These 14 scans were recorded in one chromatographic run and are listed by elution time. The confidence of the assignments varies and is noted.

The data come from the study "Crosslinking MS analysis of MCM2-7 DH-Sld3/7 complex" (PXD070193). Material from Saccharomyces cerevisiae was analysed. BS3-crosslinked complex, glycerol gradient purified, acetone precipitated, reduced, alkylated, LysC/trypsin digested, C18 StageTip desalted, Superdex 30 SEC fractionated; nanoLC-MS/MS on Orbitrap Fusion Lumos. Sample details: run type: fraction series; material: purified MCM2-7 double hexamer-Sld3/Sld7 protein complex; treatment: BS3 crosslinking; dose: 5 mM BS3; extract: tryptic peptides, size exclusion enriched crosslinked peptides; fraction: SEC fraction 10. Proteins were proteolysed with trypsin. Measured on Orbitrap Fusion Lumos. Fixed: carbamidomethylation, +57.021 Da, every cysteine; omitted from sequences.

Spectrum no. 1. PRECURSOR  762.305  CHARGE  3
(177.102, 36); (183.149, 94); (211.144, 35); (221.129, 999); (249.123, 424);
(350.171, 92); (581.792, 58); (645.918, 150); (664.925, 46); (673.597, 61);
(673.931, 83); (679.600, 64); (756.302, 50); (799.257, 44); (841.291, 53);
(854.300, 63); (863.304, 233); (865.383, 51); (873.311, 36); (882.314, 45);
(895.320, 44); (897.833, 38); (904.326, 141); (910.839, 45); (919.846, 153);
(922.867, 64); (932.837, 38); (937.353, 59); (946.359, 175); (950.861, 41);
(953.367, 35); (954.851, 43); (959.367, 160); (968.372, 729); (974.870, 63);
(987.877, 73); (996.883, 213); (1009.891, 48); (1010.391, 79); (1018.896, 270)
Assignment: TFTPLSECTSEECSQNQTK with a calcium ion in place of two protons (+37.947 Da); the site is not settled
Match confidence: 40%
Other candidates: anything else - 60%
Neutral mass: 2283.893 Da
Fragment annotation: y7 = 865.383, y14 2+ = 863.304, y15 2+ +L = 919.846, y16 2+ +P = 968.372, y16 3+ = 645.918, y17 2+ +T = 1018.896, y17 3+ = 679.600, b2 +TF = 249.123, b3 +T = 350.171, y14-H2O 2+ = 854.300, y15-H2O 2+ = 910.839, y16-H2O 2+ = 959.367, y17-H2O 2+ = 1009.891, y17-NH3 2+ = 1010.391, a2 = 221.129, precursor-H2O 3+ = 756.302, internal-PL-CO = 183.149, internal-PL = 211.144

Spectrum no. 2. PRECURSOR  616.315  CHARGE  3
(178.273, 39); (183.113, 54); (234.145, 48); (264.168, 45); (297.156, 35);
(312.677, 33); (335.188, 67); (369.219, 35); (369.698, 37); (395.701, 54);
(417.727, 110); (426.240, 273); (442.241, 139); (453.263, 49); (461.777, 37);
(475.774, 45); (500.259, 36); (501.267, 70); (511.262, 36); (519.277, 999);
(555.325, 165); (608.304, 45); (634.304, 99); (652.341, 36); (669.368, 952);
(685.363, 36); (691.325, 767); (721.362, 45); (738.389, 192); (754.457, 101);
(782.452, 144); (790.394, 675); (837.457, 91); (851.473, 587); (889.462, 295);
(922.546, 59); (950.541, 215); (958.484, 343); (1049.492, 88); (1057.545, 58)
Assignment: none found
Neutral mass: 1845.923 Da

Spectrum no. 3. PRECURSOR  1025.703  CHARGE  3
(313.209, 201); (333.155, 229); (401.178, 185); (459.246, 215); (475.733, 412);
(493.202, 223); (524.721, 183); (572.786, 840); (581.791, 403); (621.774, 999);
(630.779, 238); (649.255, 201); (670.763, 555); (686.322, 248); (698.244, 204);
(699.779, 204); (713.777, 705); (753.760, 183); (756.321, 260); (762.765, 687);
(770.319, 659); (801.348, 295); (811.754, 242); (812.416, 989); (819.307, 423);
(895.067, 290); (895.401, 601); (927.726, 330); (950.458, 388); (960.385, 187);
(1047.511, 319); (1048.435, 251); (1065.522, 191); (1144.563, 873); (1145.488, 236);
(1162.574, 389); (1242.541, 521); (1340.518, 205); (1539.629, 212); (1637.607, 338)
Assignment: RREEDDS[Phospho]DS[Phospho]ENELPPS[Phospho]S[Phospho]PQQHFR
Match confidence: 95%
Chemical formula: C112H175N37O57P4
Share of listed intensity explained: 47%
Bonds covered: 7 of 22
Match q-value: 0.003
Neutral mass: 3074.087 Da
Fragment annotation: y3 +HFR = 459.246, y6 +PQQ = 812.416, y10 = 1340.518, y10 2+ = 670.763, b2 +RR = 313.209, b5 +EED = 686.322, b6 +D = 801.348, b6 2+ = 401.178, b12 2+ = 811.754, y8-H3PO4 = 1048.435, y8-H3PO4 2+ = 524.721, y9-H3PO4 = 1145.488, y10-H3PO4 = 1242.541, y10-H3PO4 2+ = 621.774, b8-H3PO4 2+ = 493.202, b11-H3PO4 2+ = 698.244, b12-H3PO4 2+ = 762.765, b13-H3PO4 = 1637.607, b13-H3PO4 2+ = 819.307

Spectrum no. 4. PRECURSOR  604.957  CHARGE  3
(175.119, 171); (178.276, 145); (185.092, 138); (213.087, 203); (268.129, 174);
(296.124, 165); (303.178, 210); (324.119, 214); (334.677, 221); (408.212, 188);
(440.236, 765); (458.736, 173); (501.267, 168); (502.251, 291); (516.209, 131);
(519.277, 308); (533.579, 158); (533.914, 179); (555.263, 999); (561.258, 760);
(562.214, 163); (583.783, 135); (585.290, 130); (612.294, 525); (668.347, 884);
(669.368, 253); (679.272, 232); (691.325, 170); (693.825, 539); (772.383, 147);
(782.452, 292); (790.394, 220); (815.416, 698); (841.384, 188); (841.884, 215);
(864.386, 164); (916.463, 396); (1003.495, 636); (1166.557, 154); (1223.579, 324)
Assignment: LT[Dehydrated]TEYGYSTFIDHQR
Match confidence: 35%
Other candidates: LTT[Dehydrated]EYGYSTFIDHQR - 35%; LTTE[Dehydrated]YGYSTFIDHQR - 15%
Neutral mass: 1811.849 Da
Fragment annotation (first sequence): y1 +R = 175.119, y2 +Q = 303.178, y3 +H = 440.236, y4 +D = 555.263, y5 +I = 668.347, y5 2+ = 334.677, y6 +F = 815.416, y6 2+ = 408.212, y7 +T = 916.463, y7 2+ = 458.736, y8 +S = 1003.495, y8 2+ = 502.251, y9 +Y = 1166.557, y9 2+ = 583.783, y10 +G = 1223.579, y10 2+ = 612.294, y11 2+ +Y = 693.825, y14-H2O 2+ = 841.384, internal-T[Dehydrated]T = 185.092, y14-H2O 2+ isotope = 841.884

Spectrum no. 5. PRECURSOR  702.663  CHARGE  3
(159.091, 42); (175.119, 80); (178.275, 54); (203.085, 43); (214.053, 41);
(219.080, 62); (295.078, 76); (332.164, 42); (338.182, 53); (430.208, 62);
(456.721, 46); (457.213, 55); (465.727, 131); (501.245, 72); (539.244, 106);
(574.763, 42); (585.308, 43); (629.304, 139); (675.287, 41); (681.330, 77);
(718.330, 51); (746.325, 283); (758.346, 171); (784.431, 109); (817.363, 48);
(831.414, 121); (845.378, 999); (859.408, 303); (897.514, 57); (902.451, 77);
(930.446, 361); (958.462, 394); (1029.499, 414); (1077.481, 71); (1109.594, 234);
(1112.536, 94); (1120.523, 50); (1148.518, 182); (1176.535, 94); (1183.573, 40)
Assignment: SMRENGALAM[Oxidation]AISEQYYR
Match confidence: 99%
Chemical formula: C88H140N26O30S2
Share of listed intensity explained: 86%
Bonds covered: 13 of 17
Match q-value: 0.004
Neutral mass: 2104.967 Da
Cleavage: one end was not made by the enzyme
Fragment annotation: y1 +R = 175.119, y2 +Y = 338.182, y3 +Y = 501.245, y4 +Q = 629.304, y5 +E = 758.346, y6 +S = 845.378, y7 +I = 958.462, y8 +A = 1029.499, y9 +M[Oxidation] = 1176.535, b2 +SM = 219.080, b6 = 675.287, b7 +A = 746.325, b8 +L = 859.408, b8 2+ = 430.208, b9 +A = 930.446, b9 2+ = 465.727, b10 +M[Oxidation] = 1077.481, b10 2+ = 539.244, b11 +A = 1148.518, b11 2+ = 574.763, y9-CH4SO = 1112.536, y10-CH4SO = 1183.573, b9-H2O 2+ = 456.721, b9-NH3 2+ = 457.213, a7 = 718.330, a8 = 831.414, a9 = 902.451, a11 = 1120.523, precursor-CH4SO 3+ = 681.330, internal-LAM[Oxidation] = 332.164

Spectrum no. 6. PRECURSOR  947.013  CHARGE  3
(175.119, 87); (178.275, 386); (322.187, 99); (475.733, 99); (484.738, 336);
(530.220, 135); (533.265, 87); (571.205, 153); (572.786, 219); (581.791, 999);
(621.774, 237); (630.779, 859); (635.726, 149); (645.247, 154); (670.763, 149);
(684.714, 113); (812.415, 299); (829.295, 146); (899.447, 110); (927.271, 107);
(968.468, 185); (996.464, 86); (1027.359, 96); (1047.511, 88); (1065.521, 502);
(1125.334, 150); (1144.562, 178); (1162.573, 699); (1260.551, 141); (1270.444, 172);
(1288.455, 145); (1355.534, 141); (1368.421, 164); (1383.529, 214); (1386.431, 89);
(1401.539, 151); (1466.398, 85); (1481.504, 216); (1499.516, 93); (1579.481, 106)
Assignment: REEDDS[Phospho]DS[Phospho]ENELPPS[Phospho]SPQQHFR
Match confidence: 85%
Other candidates: REEDDS[Phospho]DS[Phospho]ENELPPSS[Phospho]PQQHFR - 10%
Chemical formula: C106H162N33O53P3
Share of listed intensity explained: 70%
Bonds covered: 9 of 21
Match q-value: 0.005
Neutral mass: 2838.017 Da
Fragment annotation (first sequence): y1 +R = 175.119, y2 +F = 322.187, y6 = 812.415, y7 +S = 899.447, y10 +PPS[Phospho] = 1260.551, y10 2+ = 630.779, b4 = 530.220, b5 +D = 645.247, b7 +S[Phospho]D = 927.271, b11 = 1466.398, b12 +L = 1579.481, y8-H3PO4 = 968.468, y8-H3PO4 2+ = 484.738, y9-H3PO4 = 1065.521, y9-H3PO4 2+ = 533.265, y10-H3PO4 = 1162.573, y10-H3PO4 2+ = 581.791, y10-H2O 2+ = 621.774, b7-H3PO4 = 829.295, b9-H3PO4 = 1125.334, b11-H3PO4 = 1368.421, b11-H3PO4 2+ = 684.714, b12-H3PO4 = 1481.504

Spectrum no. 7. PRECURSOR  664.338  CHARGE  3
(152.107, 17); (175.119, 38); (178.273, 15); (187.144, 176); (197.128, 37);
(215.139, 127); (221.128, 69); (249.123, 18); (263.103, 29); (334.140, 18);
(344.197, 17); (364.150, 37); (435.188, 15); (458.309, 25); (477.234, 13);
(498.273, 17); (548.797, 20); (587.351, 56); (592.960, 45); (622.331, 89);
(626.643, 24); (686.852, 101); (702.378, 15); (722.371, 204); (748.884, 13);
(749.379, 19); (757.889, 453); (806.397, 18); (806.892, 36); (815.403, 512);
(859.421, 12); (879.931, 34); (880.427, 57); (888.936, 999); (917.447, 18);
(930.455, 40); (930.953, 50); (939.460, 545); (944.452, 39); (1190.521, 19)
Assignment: ITFDAAEFTHRDELK[Acetyl]R
Match confidence: 90%
Chemical formula: C88H135N25O28
Share of listed intensity explained: 97%
Bonds covered: 13 of 15
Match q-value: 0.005
Neutral mass: 1989.992 Da
Fragment annotation: y1 +R = 175.119, y3 +LK[Acetyl] = 458.309, y4 +E = 587.351, y5 +D = 702.378, y7 2+ +HR = 498.273, y8 2+ +T = 548.797, y9 2+ +F = 622.331, y10 2+ +E = 686.852, y11 2+ +A = 722.371, y12 2+ +A = 757.889, y13 2+ +D = 815.403, y14 2+ +F = 888.936, y14 3+ = 592.960, y15 2+ +T = 939.460, y15 3+ = 626.643, b2 +IT = 215.139, b4 +FD = 477.234, y12-H2O 2+ = 748.884, y12-NH3 2+ = 749.379, y13-H2O 2+ = 806.397, y13-NH3 2+ = 806.892, y14-H2O 2+ = 879.931, y14-NH3 2+ = 880.427, y15-H2O 2+ = 930.455, y15-NH3 2+ = 930.953, b2-H2O = 197.128, b3-H2O = 344.197, a2 = 187.144, internal-TF-CO = 221.128, internal-TF = 249.123, internal-FD = 263.103, internal-FDA = 334.140, internal-TFD = 364.150, internal-TFDA = 435.188

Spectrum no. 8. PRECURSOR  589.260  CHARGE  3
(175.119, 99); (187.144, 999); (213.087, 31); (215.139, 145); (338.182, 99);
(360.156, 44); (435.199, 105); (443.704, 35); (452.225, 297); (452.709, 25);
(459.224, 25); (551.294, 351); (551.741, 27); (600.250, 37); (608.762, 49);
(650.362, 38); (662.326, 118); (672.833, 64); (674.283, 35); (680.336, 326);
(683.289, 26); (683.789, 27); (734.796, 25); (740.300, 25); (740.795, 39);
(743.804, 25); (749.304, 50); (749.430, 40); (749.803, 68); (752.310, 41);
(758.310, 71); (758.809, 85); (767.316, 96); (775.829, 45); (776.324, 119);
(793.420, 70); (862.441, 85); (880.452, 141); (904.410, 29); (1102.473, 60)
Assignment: unassigned
Neutral mass: 1764.758 Da

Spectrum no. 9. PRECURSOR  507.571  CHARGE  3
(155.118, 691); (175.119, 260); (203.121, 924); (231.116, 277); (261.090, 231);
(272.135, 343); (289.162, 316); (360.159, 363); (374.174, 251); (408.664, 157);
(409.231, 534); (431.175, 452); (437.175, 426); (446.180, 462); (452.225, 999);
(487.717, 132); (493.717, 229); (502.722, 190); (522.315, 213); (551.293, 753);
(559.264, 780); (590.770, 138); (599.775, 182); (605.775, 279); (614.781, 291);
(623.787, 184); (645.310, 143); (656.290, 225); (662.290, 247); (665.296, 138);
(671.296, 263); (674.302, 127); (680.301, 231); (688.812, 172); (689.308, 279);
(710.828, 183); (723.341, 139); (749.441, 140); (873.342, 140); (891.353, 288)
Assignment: VMELITSGDVYNR + an aluminium ion in place of three protons (+23.958 Da) (site open)
Match confidence: 90%
Neutral mass: 1519.691 Da
Fragment annotation: y1 +R = 175.119, y2 +N = 289.162, y3 +Y = 452.225, y4 +V = 551.293, b2 +VM = 231.116, b3 +E = 360.159, y2-NH3 = 272.135, y7-H2O 2+ = 408.664, a2 = 203.121, internal-MEL = 374.174

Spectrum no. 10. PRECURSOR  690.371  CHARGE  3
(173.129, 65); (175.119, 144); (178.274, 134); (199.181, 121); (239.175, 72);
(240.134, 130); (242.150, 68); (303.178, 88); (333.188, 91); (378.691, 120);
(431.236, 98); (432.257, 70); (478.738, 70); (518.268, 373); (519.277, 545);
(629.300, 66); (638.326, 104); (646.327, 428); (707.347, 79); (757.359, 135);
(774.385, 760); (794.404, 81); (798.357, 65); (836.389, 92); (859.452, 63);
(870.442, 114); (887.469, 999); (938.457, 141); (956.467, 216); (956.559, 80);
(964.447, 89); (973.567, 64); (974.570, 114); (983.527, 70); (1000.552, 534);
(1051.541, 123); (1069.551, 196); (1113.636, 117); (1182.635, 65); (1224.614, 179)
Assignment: ASVSKEGSID[Dehydrated]IIIQQSQQR
Match confidence: 60%
Other candidates: AS[Dehydrated]VSKEGSIDIIIQQSQQR - 10%; ASVS[Dehydrated]KEGSIDIIIQQSQQR - 5%; ASVSKEGS[Dehydrated]IDIIIQQSQQR - 5%; anything else - 20%
Neutral mass: 2068.091 Da
Fragment annotation (first sequence): y1 +R = 175.119, y2 +Q = 303.178, y3 +Q = 431.236, y4 +S = 518.268, y5 +Q = 646.327, y6 +Q = 774.385, y7 +I = 887.469, y8 +I = 1000.552, y9 +I = 1113.636, b9 = 859.452, b10 +D[Dehydrated] = 956.467, b10 2+ = 478.738, b11 +I = 1069.551, b12 +I = 1182.635, y5-NH3 = 629.300, y6-NH3 = 757.359, y6-H2O 2+ = 378.691, y7-NH3 = 870.442, y8-NH3 = 983.527, b3-H2O = 240.134, b10-H2O = 938.457, b11-H2O = 1051.541, internal-IQ = 242.150

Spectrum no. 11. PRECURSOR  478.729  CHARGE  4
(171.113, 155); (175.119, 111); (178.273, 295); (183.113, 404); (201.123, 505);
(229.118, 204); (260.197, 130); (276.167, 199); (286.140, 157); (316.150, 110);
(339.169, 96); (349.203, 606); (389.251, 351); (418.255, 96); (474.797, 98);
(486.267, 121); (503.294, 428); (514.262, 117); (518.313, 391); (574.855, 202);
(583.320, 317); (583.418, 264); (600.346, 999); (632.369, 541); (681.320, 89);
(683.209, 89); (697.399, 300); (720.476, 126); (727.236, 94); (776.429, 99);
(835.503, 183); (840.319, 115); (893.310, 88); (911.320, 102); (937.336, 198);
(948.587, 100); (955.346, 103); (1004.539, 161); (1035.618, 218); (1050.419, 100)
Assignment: EVVEDETELFPPNLTR + an aluminium ion in place of three protons (+23.958 Da) (site open)
Match confidence: 90%
Neutral mass: 1910.887 Da
Fragment annotation: y1 +R = 175.119, y2 +T = 276.167, y3 +L = 389.251, y4 +N = 503.294, y5 +P = 600.346, y6 +P = 697.399, y6 2+ = 349.203, b2 +EV = 229.118, b8 = 955.346, y4-NH3 = 486.267, y5-NH3 = 583.320, b8-H2O = 937.336, b9-H2O = 1050.419, a2 = 201.123

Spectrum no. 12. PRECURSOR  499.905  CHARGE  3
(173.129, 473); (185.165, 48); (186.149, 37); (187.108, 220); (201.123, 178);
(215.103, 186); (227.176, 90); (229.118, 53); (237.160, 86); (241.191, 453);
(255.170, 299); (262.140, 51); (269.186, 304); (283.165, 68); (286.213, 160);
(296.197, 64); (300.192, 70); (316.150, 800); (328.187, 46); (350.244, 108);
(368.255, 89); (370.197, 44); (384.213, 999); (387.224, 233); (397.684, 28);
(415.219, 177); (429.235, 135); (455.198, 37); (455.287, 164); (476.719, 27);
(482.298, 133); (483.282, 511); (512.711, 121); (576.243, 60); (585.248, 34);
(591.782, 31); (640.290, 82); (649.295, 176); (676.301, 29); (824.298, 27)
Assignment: SIDVILDDDLVDK with a calcium ion in place of two protons (+37.947 Da); the site is not settled
Match confidence: 35%
Other candidates: anything else - 65%
Neutral mass: 1496.693 Da
Fragment annotation: y2 +DK = 262.140, y10 2+ = 591.782, y11 2+ +D = 649.295, b2 +SI = 201.123, b3 +D = 316.150, b4 +V = 415.219, y11-H2O 2+ = 640.290, a2 = 173.129, a4 = 387.224, internal-IDV = 328.187

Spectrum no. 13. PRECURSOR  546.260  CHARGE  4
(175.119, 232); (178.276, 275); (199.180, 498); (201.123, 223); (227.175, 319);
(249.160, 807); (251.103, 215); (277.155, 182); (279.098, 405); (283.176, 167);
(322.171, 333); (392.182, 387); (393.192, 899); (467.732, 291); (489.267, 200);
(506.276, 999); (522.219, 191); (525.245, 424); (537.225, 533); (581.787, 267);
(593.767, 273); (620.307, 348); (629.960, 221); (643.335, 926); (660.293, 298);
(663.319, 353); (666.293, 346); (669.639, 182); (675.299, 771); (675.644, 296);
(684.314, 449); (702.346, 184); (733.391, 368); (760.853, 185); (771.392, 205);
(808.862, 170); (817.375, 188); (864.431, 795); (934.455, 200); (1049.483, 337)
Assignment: IYDLNTIYIDYQHLSMR with an aluminium ion in place of three protons (+23.958 Da) (unlocalised)
Match confidence: 90%
Neutral mass: 2181.011 Da
Fragment annotation: y1 +R = 175.119, y3 +SM = 393.192, y4 +L = 506.276, y5 +H = 643.335, y5 2+ = 322.171, y6 +Q = 771.392, y7 +Y = 934.455, y7 2+ = 467.732, y8 2+ +D[Cation:Al] = 537.225, y9 2+ +I = 593.767, y10 2+ +Y = 675.299, b2 +IY = 277.155, b3 +D = 392.182, y10-H2O 2+ = 666.293, b6-H2O = 702.346, a2 = 249.160, internal-LS = 201.123, internal-YD-CO = 251.103, internal-YD = 279.098

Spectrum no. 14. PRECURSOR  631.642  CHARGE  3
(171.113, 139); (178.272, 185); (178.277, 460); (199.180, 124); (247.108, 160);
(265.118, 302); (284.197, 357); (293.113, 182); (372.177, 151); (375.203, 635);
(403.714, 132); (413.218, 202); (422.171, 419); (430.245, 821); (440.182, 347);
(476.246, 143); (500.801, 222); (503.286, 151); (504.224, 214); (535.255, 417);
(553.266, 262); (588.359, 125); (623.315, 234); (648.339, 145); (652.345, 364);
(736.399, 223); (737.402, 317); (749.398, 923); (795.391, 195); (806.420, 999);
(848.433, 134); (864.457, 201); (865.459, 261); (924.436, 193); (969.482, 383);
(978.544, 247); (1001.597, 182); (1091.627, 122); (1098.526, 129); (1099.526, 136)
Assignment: EYFLLEEYGPGFW[Oxidation]VK
Match confidence: 65%
Other candidates: anything else - 35%
Neutral mass: 1891.904 Da
Fragment annotation: y5 = 652.345, y6 +P = 749.398, y6 2+ = 375.203, y7 +G = 806.420, y7 2+ = 403.714, y8 +Y = 969.482, y9 +E = 1098.526, b2 +EY = 293.113, b3 +F = 440.182, b4 +L = 553.266, b6 +LE = 795.391, b7 +E = 924.436, y3-H2O = 430.245, b3-H2O = 422.171, b4-H2O = 535.255, b5-H2O = 648.339, a2 = 265.118, internal-LEE = 372.177, internal-FLLE = 503.286, internal-PGFW[Oxidation] = 504.224, y9 isotope = 1099.526